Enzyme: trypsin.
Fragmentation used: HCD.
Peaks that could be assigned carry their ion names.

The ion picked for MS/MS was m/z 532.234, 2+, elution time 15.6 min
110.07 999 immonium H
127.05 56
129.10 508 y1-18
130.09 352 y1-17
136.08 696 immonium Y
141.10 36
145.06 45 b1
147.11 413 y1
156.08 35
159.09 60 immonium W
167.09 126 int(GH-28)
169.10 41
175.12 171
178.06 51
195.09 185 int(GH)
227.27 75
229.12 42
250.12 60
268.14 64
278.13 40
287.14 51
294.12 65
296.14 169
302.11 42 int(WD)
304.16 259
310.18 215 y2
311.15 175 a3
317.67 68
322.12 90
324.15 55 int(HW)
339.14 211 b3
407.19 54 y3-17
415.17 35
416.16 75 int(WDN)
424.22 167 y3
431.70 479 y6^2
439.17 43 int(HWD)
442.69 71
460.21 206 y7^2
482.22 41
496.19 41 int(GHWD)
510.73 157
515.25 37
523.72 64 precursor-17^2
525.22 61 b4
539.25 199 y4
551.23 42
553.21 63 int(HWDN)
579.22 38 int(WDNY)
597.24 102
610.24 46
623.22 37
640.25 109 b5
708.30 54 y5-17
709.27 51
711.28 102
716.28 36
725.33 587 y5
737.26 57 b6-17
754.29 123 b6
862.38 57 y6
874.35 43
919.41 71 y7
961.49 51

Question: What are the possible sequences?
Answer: [Carbamyl]-TGHWDNYK - high

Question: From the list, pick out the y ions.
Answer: y1, y2, y3, y4, y5, y6 and y7.